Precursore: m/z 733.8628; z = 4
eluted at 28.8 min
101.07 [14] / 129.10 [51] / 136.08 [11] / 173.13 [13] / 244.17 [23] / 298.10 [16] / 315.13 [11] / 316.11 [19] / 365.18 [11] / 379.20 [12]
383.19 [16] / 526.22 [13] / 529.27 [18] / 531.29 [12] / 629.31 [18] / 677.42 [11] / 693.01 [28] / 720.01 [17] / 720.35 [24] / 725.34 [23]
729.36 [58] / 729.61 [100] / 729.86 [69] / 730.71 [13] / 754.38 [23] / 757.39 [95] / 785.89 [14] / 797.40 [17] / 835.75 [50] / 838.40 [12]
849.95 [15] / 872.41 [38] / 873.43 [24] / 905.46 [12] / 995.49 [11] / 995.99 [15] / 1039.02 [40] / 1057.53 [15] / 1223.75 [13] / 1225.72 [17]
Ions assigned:
729.61 → parent-NH3^4
757.39 → y6
729.86 → parent-NH3^4+i
729.36 → parent-H2O^4
835.75 → y22^3
1039.02 → y18^2
872.41 → y7
693.01 → y18^3
873.43 → y23^3
754.38 → y20^3
316.11 → int DEA
629.31 → y11^2
529.27 → y9^2
797.40 → y21^3
298.10 → b3-NH3
1057.53 → y9
849.95 → y15^2
995.99 → y17^2+i
101.07 → a1
785.89 → y14^2
730.71 → y19^3
526.22 → b5-NH3
531.29 → y4
838.40 → b15^2
905.46 → y16-NH3^2
379.20 → y6^2
315.13 → b3
136.08 → Imm-Y
995.49 → y17^2
Top candidate: QGEIDEAISYQKEAIAEGKDPELNER
ID confidence: near certain, 99%
Next best: -
Modified residues: none
Elemental formula: C124H198N34O48
Calculated mass: 2931.4098 Da
Error: +4.2 ppm
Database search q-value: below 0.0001
Source protein: Redoxin domain protein (Celly_2267, F0RG96)
Protein positions: 385-410
Protein's organism: Cellulophaga lytica
Precursor neutral mass: 2931.422 Da

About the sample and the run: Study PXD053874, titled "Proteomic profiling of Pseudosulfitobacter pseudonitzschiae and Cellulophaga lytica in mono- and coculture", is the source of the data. The study covers Cellulophaga lytica and Pseudosulfitobacter pseudonitzschiae. Conditions of this sample: material: cells from agar colonies; medium: RMAR agar (1.2% agar). Enzyme: trypsin. Recorded with HCD fragmentation (instrument: Orbitrap Exploris 480).